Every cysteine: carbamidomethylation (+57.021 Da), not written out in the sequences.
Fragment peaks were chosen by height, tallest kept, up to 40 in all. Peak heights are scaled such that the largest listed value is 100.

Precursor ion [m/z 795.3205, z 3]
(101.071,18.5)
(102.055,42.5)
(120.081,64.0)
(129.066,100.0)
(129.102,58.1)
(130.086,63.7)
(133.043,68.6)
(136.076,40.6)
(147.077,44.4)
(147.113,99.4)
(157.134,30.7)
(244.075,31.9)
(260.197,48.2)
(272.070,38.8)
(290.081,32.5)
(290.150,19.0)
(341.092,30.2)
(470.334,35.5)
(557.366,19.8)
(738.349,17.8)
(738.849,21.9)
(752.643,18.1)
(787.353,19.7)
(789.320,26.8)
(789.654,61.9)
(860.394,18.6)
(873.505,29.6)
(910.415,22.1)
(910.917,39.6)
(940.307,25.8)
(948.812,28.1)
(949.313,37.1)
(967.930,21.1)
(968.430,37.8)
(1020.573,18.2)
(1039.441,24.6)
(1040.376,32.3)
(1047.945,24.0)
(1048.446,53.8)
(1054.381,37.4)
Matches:
- ECCDTQDSVACFSTQSPLLK with a calcium ion in place of two protons (+37.947 Da); the site is not settled (low)
Neutral mass: 2382.940 Da
Fragment ions: 101.071 is Q immonium; 102.055 is a1; 120.081 is F immonium; 129.102 is y1-H2O; 130.086 is y1-NH3; 133.043 is C(cam) immonium; 147.113 is y1; 260.197 is y2; 272.070 is b2-H2O; 290.081 is b2; 470.334 is y4; 557.366 is y5; 787.353 is y14-NH3++; 789.320 is parent-H2O+++; 789.654 is parent-NH3+++; 873.505 is y8; 910.415 is y16++; 910.917 is y16++ isotope; 967.930 is y17++; 968.430 is y17++ isotope; 1020.573 is y9; 1047.945 is y18++; 1048.446 is y18++ isotope

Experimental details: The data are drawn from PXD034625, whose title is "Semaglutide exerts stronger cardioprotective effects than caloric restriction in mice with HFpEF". The sample derives from Mus musculus. Recorded for this sample: material: blood plasma. The digest was prepared with trypsin. Fragmentation | HCD.